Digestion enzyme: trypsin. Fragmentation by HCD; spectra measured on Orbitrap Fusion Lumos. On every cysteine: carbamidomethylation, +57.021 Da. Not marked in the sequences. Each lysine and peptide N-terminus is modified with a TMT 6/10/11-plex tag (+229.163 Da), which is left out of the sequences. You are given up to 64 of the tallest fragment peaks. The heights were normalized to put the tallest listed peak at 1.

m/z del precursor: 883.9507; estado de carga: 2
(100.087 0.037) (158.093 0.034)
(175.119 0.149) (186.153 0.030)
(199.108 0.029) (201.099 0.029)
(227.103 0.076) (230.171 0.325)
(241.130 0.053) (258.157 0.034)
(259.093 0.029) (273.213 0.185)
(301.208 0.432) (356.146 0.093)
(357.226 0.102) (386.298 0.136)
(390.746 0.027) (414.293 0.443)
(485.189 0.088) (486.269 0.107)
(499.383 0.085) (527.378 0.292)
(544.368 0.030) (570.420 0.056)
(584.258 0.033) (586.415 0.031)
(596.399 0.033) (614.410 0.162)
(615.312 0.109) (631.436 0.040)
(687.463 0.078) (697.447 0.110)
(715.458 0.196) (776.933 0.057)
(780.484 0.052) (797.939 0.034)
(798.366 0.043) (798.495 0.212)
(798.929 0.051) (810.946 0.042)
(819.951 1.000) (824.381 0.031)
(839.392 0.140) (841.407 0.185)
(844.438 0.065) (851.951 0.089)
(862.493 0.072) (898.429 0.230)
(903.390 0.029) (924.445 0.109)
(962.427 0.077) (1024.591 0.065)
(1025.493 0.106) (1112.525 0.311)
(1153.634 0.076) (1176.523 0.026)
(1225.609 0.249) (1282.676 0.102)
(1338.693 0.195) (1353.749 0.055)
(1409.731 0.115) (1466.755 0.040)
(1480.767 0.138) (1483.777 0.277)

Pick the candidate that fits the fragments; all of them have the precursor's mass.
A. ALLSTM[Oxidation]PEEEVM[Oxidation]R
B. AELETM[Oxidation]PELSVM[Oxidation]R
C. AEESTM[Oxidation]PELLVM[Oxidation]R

A; ALLSTM[Oxidation]PEEEVM[Oxidation]R.

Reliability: confident
Peak identities: 175.119 y1 +R | 301.208 b1 +A | 414.293 b2 +L | 527.378 b3 +L | 614.410 b4 +S | 715.458 b5 +T | 862.493 b6 +M[Oxidation] | 158.093 y1-NH3 | 258.157 y2-CH4SO | 357.226 y3-CH4SO | 486.269 y4-CH4SO | 615.312 y5-CH4SO | 841.407 y7-CH4SO | 1176.523 y10-CH4SO | 596.399 b4-H2O | 697.447 b5-H2O | 798.495 b6-CH4SO | 1024.591 b8-CH4SO | 1153.634 b9-CH4SO | 1282.676 b10-CH4SO | 273.213 a1 | 386.298 a2 | 499.383 a3 | 586.415 a4 | 687.463 a5 | 851.951 precursor-CH4SO²⁺ | 356.146 int(PEE) | 485.189 int(PEEE) | 584.258 int(PEEEV) | 230.171 intact tag